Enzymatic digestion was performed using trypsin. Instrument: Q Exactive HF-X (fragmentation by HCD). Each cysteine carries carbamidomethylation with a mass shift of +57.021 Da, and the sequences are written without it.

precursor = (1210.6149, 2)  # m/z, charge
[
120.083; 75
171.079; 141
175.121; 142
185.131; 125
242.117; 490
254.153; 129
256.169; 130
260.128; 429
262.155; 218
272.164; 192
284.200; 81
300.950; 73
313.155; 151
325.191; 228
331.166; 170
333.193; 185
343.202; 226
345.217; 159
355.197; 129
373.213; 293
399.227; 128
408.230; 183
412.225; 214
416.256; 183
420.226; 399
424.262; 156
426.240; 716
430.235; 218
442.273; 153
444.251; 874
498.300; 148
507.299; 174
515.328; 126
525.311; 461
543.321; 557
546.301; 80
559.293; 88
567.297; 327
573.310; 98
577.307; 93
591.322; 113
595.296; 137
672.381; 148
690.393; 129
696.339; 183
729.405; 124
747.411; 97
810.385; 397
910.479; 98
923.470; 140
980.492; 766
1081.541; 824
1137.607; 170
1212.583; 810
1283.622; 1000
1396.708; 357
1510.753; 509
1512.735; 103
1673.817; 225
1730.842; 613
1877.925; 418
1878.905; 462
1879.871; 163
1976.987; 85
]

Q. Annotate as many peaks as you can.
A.
ion	m/z
immonium F	120.083
b2-18	171.079
y1	175.121
int. AL	185.131
b3-18	242.117
int. SAL-18	254.153
int. ALA	256.169
b3	260.128
y2	262.155
int. SAL	272.164
int. LAV	284.200
y3	333.193
int. SALA	343.202
a4	345.217
b4	373.213
a5	416.256
y4	420.226
b5-18	426.240
b5	444.251
a6	515.328
b6-18	525.311
b6	543.321
y5	567.297
b7-18	672.381
b7	690.393
y6	696.339
b8-18	729.405
b8	747.411
y7	810.385
b9	910.479
y8	923.470
y9	980.492
y10	1081.541
b11	1137.607
y11	1212.583
y12	1283.622
y13	1396.708
y14	1510.753
y15	1673.817
y16	1730.842
y17	1877.925
y18	1976.987

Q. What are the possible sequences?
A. TSALAVFGYNLAMTGLNEFSASR (0.99)